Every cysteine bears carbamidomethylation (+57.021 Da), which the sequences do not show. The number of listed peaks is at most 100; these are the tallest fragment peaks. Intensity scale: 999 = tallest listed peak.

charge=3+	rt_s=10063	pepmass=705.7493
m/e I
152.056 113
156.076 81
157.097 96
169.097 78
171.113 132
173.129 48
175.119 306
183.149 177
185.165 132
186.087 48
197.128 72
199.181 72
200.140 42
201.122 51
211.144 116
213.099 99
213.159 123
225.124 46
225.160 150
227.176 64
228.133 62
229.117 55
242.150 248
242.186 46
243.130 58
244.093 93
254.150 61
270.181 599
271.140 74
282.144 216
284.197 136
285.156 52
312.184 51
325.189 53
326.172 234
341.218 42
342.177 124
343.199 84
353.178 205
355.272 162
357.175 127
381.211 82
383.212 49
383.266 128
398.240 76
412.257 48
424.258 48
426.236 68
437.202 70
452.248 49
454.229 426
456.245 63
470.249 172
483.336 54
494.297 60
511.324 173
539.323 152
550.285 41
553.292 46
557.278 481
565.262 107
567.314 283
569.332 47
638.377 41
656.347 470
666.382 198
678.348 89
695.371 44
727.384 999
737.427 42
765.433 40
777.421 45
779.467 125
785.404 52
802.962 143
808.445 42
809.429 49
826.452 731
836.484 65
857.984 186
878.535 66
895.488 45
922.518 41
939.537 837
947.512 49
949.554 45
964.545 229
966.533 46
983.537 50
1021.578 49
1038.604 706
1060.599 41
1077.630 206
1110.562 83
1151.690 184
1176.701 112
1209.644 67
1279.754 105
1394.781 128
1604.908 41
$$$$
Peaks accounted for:
  175.119 y_1 +R
  383.212 y_3 +AH
  470.249 y_4 +S
  557.278 y_5 +S
  656.347 y_6 +V
  727.384 y_7 +A
  826.452 y_8 +V
  939.537 y_9 +L
  1038.604 y_10 +V
  1151.690 y_11 +I
  1279.754 y_12 +Q
  1394.781 y_13 +D
  1604.908 y_15 +PL
  802.962 y_15 2+
  157.097 b_2 +VG
  270.181 b_3 +L
  383.266 b_4 +L
  511.324 b_5 +Q
  836.484 b_8 +PLD
  964.545 b_9 +Q
  1077.630 b_10 +I
  1176.701 b_11 +V
  808.445 y_8-H2O
  809.429 y_8-NH3
  922.518 y_9-NH3
  1021.578 y_10-NH3
  857.984 y_16-H2O 2+
  494.297 b_5-NH3
  947.512 b_9-NH3
  1060.599 b_10-NH3
  242.186 a_3
  355.272 a_4
  171.113 int GL
  183.149 int PL-CO
  185.165 int IV-CO
  199.181 int LL-CO
  201.122 int LD-CO
  211.144 int PL
  213.159 int IV
  227.176 int LL
  229.117 int LD
  242.150 int LQ
  244.093 int DQ
  284.197 int GLL
  326.172 int PLD
  341.218 int QIV
  357.175 int LDQ
  412.257 int GLLQ
  454.229 int QPLD
  456.245 int DQIV
  567.314 int PLDQI
  666.382 int PLDQIV
Possible peptides: {"VGLLQPLDQIVLVAVSSAHR": "99%"}
Modified residues: none | Mass error: +2.3 ppm | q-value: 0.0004 | Source protein: Molybdopterin synthase catalytic subunit (moaE, Q1LLY5) | Residues: 83-102 | Stretches of unproven order: V1-G2, P6-L7, A18-H19

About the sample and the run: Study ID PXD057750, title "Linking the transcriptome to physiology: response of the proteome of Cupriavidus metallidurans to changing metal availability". In terms of species, the sample is from Cupriavidus metallidurans CH34. Recorded for this sample: medium: Tris-buffered mineral salt medium with sodium gluconate. The protease here was trypsin. The measurements used Orbitrap Exploris 480 as the mass spectrometer and HCD for fragmentation.